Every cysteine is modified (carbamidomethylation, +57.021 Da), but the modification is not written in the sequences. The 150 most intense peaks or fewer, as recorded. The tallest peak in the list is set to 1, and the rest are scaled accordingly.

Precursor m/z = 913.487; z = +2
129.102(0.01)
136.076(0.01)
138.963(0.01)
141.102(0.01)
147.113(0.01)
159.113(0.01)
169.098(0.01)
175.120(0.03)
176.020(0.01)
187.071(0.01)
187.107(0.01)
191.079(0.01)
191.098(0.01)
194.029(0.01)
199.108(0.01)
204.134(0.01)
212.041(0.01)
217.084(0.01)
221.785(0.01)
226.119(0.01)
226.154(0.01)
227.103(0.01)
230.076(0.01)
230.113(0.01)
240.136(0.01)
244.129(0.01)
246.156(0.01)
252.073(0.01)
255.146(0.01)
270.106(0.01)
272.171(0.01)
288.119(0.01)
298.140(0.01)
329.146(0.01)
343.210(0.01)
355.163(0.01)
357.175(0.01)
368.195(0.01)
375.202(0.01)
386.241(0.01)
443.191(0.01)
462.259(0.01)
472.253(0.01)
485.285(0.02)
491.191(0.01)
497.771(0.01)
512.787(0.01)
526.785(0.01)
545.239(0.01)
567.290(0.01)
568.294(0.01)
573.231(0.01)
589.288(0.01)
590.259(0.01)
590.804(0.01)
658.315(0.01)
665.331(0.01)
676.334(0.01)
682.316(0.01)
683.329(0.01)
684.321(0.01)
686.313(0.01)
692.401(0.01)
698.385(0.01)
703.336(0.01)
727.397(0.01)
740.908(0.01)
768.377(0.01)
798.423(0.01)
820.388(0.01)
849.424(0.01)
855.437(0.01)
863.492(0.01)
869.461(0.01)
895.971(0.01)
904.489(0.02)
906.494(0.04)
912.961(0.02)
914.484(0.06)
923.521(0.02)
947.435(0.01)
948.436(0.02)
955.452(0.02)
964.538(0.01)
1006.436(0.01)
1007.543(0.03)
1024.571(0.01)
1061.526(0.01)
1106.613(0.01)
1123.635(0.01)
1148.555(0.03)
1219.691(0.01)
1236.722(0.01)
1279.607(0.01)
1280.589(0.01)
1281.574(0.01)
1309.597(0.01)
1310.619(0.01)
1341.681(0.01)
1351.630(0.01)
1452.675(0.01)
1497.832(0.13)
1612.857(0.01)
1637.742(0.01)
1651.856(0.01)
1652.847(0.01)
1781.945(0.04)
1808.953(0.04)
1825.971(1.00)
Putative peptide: VNDNFLVTPGQRPAAAR
Confidence in the match: very likely, 90%
Alternatives: none found
Mods: none
Elemental formula: C79H128N26O24
Share of listed intensity explained: 75%
Protein match: D-lactate dehydrogenase (ldhA, A0ABY3Z962)
Assignments:
175.120 y1
246.156 y2
485.285 y5
923.521 y9
462.259 y9++
1024.571 y10
512.787 y10++
1123.635 y11
1236.722 y12
692.401 y13++
1497.832 y14
1612.857 y15
329.146 b3
443.191 b4
590.259 b5
703.336 b6
1341.681 b12
1651.856 b16
906.494 y9-NH3
1007.543 y10-NH3
1106.613 y11-NH3
1219.691 y12-NH3
740.908 y14-NH3++
798.423 y15-NH3++
855.437 y16-NH3++
573.231 b5-NH3
686.313 b6-NH3
904.489 parent-H2O++
1825.971 parent
240.136 internal PAA
375.202 internal NFL
491.191 internal NDNF
1652.847 b16 13C

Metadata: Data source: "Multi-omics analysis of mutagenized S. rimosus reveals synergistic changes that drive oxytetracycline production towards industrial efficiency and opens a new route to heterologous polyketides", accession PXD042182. The biological source of the sample is Streptomyces rimosus subsp. rimosus. Conditions of this sample: material: cells. The proteins had been digested by trypsin. The data come from Q Exactive HF. Processing: isotope clusters collapsed and converted to charge 1; other peaks left as measured.